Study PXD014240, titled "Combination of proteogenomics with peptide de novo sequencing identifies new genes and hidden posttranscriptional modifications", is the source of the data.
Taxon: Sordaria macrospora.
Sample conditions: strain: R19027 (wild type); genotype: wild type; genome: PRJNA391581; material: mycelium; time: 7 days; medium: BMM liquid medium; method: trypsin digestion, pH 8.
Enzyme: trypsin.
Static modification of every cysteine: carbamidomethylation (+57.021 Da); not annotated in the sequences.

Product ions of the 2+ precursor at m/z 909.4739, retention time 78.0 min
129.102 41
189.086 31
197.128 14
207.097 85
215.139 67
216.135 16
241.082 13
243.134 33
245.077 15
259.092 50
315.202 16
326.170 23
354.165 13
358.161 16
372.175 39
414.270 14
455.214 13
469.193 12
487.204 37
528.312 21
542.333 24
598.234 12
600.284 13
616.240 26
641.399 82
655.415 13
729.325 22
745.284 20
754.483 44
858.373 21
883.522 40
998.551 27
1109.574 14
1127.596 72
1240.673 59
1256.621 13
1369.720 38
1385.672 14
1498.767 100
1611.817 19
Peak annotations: 207.097 -> y2; 315.202 -> b3; 414.270 -> b4; 528.312 -> b5; 641.399 -> b6; 754.483 -> b7; 883.522 -> b8; 998.551 -> b9; 1127.596 -> b10; 1240.673 -> b11; 1369.720 -> b12; 1498.767 -> b13; 189.086 -> y2-H2O; 1109.574 -> b10-H2O; 197.128 -> int. IT-H2O; 215.139 -> int. IT; 216.135 -> int. SK; 241.082 -> int. EE-H2O; 243.134 -> int. LE; 245.077 -> int. ED; 259.092 -> int. EE; 354.165 -> int. EIE-H2O; 358.161 -> int. LED; 372.175 -> int. EIE; 487.204 -> int. LEDE
Shortlist:
1. VSKVNILEDEIEEITS (near certain, 99%)
Modifications: none | Molecular formula: C78H132N18O31 | Monoisotopic mass: 1816.9306 Da | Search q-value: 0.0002 | Precursor neutral mass: 1816.933 Da | Order not fixed by the main ion series: V1-K3, T15-S16